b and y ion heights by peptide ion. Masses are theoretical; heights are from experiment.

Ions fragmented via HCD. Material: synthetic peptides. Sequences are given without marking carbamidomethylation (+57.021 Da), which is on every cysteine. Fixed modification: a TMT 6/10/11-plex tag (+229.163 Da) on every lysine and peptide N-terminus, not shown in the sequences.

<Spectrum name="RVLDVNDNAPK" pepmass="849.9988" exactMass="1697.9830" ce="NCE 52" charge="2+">
<m_z>376.276 386.271 463.785 473.328 485.340 521.298 544.366 598.424 713.451 812.519 926.562 1041.589</m_z>
<rel_int>559 999 40 819 160 80 100 260 719 60 60 180</rel_int>
<ann>"y1" "b1" "b6++" "y2" "b2" "b7++" "y3" "b3" "b4" "b5" "b6" "b7"</ann>
</Spectrum>

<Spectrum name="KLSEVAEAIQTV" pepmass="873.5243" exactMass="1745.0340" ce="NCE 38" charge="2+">
<m_z>118.086 219.134 347.193 543.850 587.428 608.371 643.890 764.461 787.544 916.587 1015.655 1086.692 1215.735 1286.772 1399.856</m_z>
<rel_int>40 40 10 330 70 999 769 30 20 80 60 50 110 100 20</rel_int>
<ann>"y1" "y2" "y3" "b6++" "b1" "b7++" "b8++" "b10++" "b3" "b4" "b5" "b6" "b7" "b8" "b9"</ann>
</Spectrum>

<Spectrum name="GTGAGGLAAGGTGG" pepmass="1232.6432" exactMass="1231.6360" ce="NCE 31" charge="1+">
<m_z>287.192 348.151 388.239 419.188 445.261 490.226 516.298 573.319 603.310 630.341 717.353 743.425 814.462 845.411 885.499 942.521 946.459 999.542 1100.590 1157.611</m_z>
<rel_int>90 20 170 40 160 30 370 230 10 440 20 819 999 20 669 270 20 210 170 70</rel_int>
<ann>"b1" "y5" "b2" "y6" "b3" "y7" "b4" "b5" "y8" "b6" "y10" "b7" "b8" "y12" "b9" "b10" "y13" "b11" "b12" "b13"</ann>
</Spectrum>

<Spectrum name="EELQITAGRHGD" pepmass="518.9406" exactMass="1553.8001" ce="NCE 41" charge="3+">
<m_z>328.125 359.213 488.255 541.248 601.339 612.285 711.389 713.333 729.398 826.417 842.482</m_z>
<rel_int>130 170 999 160 679 290 30 509 500 150 30</rel_int>
<ann>"y3" "b1" "b2" "y5" "b3" "y6" "b11++" "y7" "b4" "y8" "b5"</ann>
</Spectrum>

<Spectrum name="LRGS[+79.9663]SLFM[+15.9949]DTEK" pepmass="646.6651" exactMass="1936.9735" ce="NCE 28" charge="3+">
<m_z>250.181 278.692 343.254 362.191 376.276 405.707 434.718 462.249 505.318 508.252 535.784 606.366 609.301 666.815 717.339 721.393 781.860 810.407 868.428 1015.497 1070.560 1128.581</m_z>
<rel_int>60 30 40 260 340 80 110 609 260 120 509 729 490 999 110 390 100 60 210 160 50 40</rel_int>
<ann>"b2++" "b3++" "b1" "b4++" "y1" "b5++" "y5++" "b6++" "y2" "y6++" "b7++" "y3" "b8++" "b9++" "b10++" "y4" "b11++" "b5" "y5" "y6" "b7" "y7"</ann>
</Spectrum>

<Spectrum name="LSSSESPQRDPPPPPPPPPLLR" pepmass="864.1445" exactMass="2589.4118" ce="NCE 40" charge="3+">
<m_z>175.119 288.203 343.254 346.726 395.253 430.286 443.779 492.305 498.340 517.318 540.832 589.358 595.393 601.322 604.350 658.836 692.445 707.362 733.393 755.889 789.498 804.415 820.425 852.941 886.551 983.604 1045.536 1080.656 1177.709 1201.637 1274.762</m_z>
<rel_int>599 60 340 100 120 220 110 90 70 90 50 40 140 180 160 999 310 749 559 200 500 110 559 70 639 549 130 709 220 60 709</rel_int>
<ann>"y1" "y2" "b1" "y6++" "y7++" "b2" "y8++" "y9++" "y4" "b3" "y10++" "y11++" "y5" "b9++" "b4" "b10++" "y6" "b11++" "b5" "b12++" "y7" "b13++" "b6" "b14++" "y8" "y9" "b8" "y10" "y11" "b9" "y12"</ann>
</Spectrum>

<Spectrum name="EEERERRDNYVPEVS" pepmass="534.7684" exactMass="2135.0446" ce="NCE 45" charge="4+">
<m_z>106.050 205.118 359.213 387.203 405.553 443.895 451.724 481.909 488.255 507.259 529.775 536.264 550.273 569.287 601.638 607.826 617.298 644.652 665.339 722.361 760.384 803.892 853.426 902.442</m_z>
<rel_int>999 230 269 128 218 230 128 602 640 179 128 704 51 346 243 77 269 192 51 77 166 141 38 51</rel_int>
<ann>"y1" "y2" "b1" "b4++" "b7+++" "b8+++" "b5++" "b9+++" "b2" "y12+++" "b6++" "b10+++" "y13+++" "b11+++" "b12+++" "b7++" "b3" "b13+++" "b8++" "b9++" "y12++" "b10++" "b11++" "b5"</ann>
</Spectrum>

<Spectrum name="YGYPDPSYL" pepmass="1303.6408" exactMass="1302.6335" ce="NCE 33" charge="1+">
<m_z>295.165 393.234 450.255 479.250 613.318 691.330 825.398 1009.483 1172.546</m_z>
<rel_int>30 160 290 150 539 80 999 50 40</rel_int>
<ann>"y2" "b1" "b2" "y4" "b3" "y6" "b5" "b7" "b8"</ann>
</Spectrum>

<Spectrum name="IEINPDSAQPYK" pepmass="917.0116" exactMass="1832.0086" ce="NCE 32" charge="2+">
<m_z>343.254 376.276 472.297 539.339 585.381 636.392 699.424 764.450 835.488 911.504 922.520 998.536 1037.547 1069.573 1134.599 1197.631 1248.642 1361.726 1457.747 1490.769</m_z>
<rel_int>290 589 539 50 390 999 589 90 60 350 320 50 20 120 360 260 170 50 40 50</rel_int>
<ann>"b1" "y1" "b2" "y2" "b3" "y3" "b4" "y4" "y5" "b6" "y6" "b7" "y7" "b8" "y8" "b9" "y9" "y10" "b11" "y11"</ann>
</Spectrum>

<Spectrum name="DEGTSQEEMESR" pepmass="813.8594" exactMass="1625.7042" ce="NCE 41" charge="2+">
<m_z>175.119 262.151 345.197 391.194 474.240 522.234 531.261 632.309 651.277 719.341 780.319 847.399 908.378 976.442 995.410 1096.458 1105.485 1153.479 1236.525 1282.522 1365.568</m_z>
<rel_int>549 999 599 90 280 390 220 380 280 290 100 380 70 360 130 40 430 290 70 390 50</rel_int>
<ann>"y1" "y2" "b1" "y3" "b2" "y4" "b3" "b4" "y5" "b5" "y6" "b6" "y7" "b7" "y8" "y9" "b8" "y10" "b9" "y11" "b10"</ann>
</Spectrum>

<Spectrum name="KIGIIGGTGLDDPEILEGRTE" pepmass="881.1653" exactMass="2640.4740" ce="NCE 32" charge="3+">
<m_z>294.218 350.760 379.270 435.812 462.231 492.355 520.865 522.272 549.376 587.428 591.273 599.900 628.411 684.953 700.512 704.357 742.466 757.534 799.980 817.441 848.506 870.618 913.027 946.484 969.569 983.702 1026.111 1040.723 1043.537 1090.633 1097.745 1158.564 1198.792 1255.814 1273.591 1386.675 1443.696 1658.787</m_z>
<rel_int>20 30 60 210 130 270 110 60 90 30 70 170 200 140 20 110 280 10 999 90 20 60 110 30 60 50 40 20 599 20 20 90 10 10 60 10 30 20</rel_int>
<ann>"b1++" "b2++" "b3++" "b4++" "y4" "b5++" "b6++" "y9++" "b7++" "b1" "y5" "b8++" "b9++" "b10++" "b2" "y6" "b11++" "b3" "b12++" "y7" "b13++" "b4" "b14++" "y8" "b15++" "b5" "b16++" "b6" "y9" "b17++" "b7" "y10" "b8" "b9" "y11" "y12" "y13" "y16"</ann>
</Spectrum>